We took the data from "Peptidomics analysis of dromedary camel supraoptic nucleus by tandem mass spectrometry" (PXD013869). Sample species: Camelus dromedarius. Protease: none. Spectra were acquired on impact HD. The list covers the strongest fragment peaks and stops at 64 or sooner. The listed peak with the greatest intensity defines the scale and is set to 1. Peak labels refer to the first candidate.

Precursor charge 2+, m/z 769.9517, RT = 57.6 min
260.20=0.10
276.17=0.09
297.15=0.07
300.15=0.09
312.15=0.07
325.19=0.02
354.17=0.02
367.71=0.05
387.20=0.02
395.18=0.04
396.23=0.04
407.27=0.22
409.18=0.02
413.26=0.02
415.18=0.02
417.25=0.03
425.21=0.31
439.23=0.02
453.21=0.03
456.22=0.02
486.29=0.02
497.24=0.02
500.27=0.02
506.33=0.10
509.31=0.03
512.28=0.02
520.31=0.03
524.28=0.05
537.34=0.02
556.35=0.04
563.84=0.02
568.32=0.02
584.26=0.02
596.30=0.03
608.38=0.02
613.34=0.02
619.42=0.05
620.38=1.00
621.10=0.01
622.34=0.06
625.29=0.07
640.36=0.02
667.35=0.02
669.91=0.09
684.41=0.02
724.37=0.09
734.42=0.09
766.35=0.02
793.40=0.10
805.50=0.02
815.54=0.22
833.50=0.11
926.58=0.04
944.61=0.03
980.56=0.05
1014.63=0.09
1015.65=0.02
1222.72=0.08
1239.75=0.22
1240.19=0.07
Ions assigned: [(620.38, "y_11^2"), (425.21, "int. PQAQ"), (815.54, "y_7"), (407.27, "y_3"), (1239.75, "y_11"), (506.33, "y_4"), (260.20, "y_2"), (300.15, "b_3"), (734.42, "y_13^2"), (276.17, "int. FK"), (724.37, "b_7"), (669.91, "y_12^2"), (1014.63, "y_9"), (1222.72, "y_11-NH3"), (297.15, "int. PQA"), (619.42, "y_5"), (556.35, "int. PVLVF"), (926.58, "y_8-NH3"), (596.30, "b_6"), (325.19, "int. VPQ")]
Sequences that fit:
* AEVPQAQPVLVFKL	99%
Precursor error: +1.3 ppm
Matched intensity: 70%
Bond coverage: 10 of 13
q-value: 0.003
Protein match: aspartate transaminase (Cadr_000009415, A0A5N4DI83)
Protein's organism: Camelus dromedarius